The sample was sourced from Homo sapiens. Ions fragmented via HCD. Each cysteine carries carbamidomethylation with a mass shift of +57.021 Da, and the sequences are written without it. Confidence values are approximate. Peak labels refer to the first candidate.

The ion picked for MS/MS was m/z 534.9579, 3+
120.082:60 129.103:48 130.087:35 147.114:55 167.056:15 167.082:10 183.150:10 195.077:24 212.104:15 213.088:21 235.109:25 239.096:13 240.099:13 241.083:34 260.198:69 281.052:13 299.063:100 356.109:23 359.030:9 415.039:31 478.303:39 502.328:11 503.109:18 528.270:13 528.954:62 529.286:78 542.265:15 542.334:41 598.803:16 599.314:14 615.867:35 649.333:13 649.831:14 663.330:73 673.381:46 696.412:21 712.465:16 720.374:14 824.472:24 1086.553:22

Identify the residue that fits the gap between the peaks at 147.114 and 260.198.
For a gap of 113.084, the match is leucine or isoleucine (L/I), with residue mass 113.084.

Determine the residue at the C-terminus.
The residue is lysine (K).

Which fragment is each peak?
[(120.082, "imm(F)"), (129.103, "y1-H2O+"), (130.087, "y1-NH3+"), (147.114, "y1+"), (240.099, "b2-H2O+"), (241.083, "b2-NH3+"), (260.198, "y2+"), (356.109, "b3-NH3+"), (478.303, "y8++"), (502.328, "y4+"), (528.954, "p-H2O+++"), (529.286, "p-NH3+++"), (542.265, "b9-H2O++"), (542.334, "y9++"), (615.867, "y10++"), (663.330, "b11-H2O++"), (673.381, "y11++"), (712.465, "y6+")]

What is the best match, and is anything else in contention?
QEDFQSRPILELK (secure, 99%)

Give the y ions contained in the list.
y1, y2, y4, y6, y8, y9, y10 and y11.

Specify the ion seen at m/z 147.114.
At m/z 147.114: y1+, corresponding to the last residue (K), charge 1+.

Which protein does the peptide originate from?
Engulfment and cell motility protein 1 (ELMO1, Q92556), residues 525 to 537.

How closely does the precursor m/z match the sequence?
Taking 534.9544 as the calculated m/z, the error equals +6.6 ppm.